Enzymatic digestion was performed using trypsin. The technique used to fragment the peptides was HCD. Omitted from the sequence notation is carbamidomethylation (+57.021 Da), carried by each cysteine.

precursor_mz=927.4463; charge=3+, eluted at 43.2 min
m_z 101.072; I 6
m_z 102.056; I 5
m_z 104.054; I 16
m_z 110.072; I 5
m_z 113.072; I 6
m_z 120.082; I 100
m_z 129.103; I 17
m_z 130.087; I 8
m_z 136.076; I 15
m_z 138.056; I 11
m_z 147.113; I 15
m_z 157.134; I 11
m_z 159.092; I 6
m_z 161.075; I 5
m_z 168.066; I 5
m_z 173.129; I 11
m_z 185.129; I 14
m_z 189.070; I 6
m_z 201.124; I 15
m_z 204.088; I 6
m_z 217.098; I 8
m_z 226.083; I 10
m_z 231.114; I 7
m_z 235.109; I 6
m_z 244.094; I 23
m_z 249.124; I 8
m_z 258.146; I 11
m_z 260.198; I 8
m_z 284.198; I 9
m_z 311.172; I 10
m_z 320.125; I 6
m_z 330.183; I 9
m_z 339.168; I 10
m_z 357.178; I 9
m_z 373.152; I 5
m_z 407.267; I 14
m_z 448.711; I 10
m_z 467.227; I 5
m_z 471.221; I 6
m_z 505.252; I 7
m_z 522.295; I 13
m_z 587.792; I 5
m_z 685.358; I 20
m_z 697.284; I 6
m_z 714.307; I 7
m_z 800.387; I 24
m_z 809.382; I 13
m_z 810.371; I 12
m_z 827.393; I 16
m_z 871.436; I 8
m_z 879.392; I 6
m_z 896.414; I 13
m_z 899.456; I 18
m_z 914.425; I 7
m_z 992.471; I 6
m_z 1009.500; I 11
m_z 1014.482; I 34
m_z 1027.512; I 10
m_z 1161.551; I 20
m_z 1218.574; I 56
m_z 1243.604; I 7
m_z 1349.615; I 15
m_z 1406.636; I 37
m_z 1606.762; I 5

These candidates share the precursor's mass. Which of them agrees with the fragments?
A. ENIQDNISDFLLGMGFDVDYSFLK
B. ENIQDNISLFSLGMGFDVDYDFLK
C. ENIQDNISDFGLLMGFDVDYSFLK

Answer: B, ENIQDNISLFSLGMGFDVDYDFLK.

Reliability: 0.99
Fragment matches: 147.113 y1, 260.198 y2, 407.267 y3, 522.295 y4, 685.358 y5, 800.387 y6, 899.456 y7, 1014.482 y8, 1161.551 y9, 1218.574 y10, 1349.615 y11, 1406.636 y12, 1606.762 y14, 244.094 b2, 357.178 b3, 714.307 b6, 827.393 b7, 914.425 b8, 1027.512 b9, 129.103 y1-H2O, 130.087 y1-NH3, 226.083 b2-H2O, 339.168 b3-H2O, 467.227 b4-H2O, 697.284 b6-NH3, 809.382 b7-H2O, 810.371 b7-NH3, 896.414 b8-H2O, 1009.500 b9-H2O, 1243.604 b11-H2O, 102.056 a1, 161.075 internal GM-CO, 173.129 internal IS-CO, 189.070 internal GM, 201.124 internal IS, 217.098 internal FS-H2O, 235.109 internal FS, 258.146 internal SLG, 320.125 internal GFD, 471.221 internal NIQD, 101.072 imm(Q), 104.054 imm(M), 120.082 imm(F), 136.076 imm(Y)